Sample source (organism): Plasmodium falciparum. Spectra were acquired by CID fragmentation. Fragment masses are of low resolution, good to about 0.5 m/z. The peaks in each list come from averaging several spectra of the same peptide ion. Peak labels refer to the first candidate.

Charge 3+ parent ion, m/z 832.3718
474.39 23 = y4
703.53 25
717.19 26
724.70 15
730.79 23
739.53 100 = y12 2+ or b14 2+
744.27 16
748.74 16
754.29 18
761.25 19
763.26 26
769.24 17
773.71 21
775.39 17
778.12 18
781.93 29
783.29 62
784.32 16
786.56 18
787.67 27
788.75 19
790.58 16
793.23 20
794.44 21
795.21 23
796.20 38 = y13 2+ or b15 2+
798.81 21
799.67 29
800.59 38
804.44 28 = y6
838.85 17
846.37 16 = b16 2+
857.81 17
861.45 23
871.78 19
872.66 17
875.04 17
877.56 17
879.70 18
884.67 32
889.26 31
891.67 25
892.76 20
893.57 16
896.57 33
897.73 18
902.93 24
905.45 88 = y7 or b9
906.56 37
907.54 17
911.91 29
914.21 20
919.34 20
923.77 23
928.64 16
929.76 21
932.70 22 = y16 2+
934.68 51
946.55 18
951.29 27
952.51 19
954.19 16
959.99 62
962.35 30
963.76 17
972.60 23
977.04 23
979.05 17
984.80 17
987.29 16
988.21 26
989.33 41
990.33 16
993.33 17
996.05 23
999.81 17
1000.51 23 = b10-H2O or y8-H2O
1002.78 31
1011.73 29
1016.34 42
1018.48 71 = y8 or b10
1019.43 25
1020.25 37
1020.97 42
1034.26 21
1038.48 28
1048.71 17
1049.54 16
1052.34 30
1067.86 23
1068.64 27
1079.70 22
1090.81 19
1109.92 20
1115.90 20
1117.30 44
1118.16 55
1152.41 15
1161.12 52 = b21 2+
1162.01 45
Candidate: VC[Carbamidomethyl]DLGSASDISENEITSY[Phospho]LVSR
Estimated probability: 75%
Alternative assignments: VC[Carbamidomethyl]DLGSASDISENEITS[Phospho]YLVSR (confidence 5%)
Too few site-determining ions to place the modification firmly.